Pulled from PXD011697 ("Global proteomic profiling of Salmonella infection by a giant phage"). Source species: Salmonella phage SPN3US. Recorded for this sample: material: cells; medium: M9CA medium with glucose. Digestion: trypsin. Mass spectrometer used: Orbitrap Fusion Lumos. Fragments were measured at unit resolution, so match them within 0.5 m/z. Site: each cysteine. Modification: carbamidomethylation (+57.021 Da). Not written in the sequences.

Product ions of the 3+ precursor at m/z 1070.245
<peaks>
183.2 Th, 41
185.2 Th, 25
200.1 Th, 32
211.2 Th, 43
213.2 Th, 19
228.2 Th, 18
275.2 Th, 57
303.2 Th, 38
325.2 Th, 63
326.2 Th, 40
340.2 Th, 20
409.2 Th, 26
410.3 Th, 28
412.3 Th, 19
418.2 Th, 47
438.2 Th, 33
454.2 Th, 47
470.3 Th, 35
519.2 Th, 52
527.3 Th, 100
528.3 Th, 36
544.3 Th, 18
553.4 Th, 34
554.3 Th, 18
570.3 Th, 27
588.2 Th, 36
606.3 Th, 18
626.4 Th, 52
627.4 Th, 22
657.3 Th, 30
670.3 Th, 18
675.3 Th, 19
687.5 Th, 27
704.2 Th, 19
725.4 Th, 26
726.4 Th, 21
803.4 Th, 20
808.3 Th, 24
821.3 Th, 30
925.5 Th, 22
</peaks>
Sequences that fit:
- (+26)-IYDTSSQPLDQVLAQVQQDGASIVVGPLLK [40%]
Measured neutral mass: 3207.713 Da
Peak assignments: 275.2 -> a2, 303.2 -> b2, 418.2 -> b3, 470.3 -> y4, 519.2 -> b4, 527.3 -> y5, 528.3 -> y5 isotope, 588.2 -> b5-H2O, 606.3 -> b5, 626.4 -> y6, 627.4 -> y6 isotope, 675.3 -> b6-H2O, 687.5 -> b12++, 725.4 -> y7, 803.4 -> b7-H2O, 821.3 -> b7, 925.5 -> y9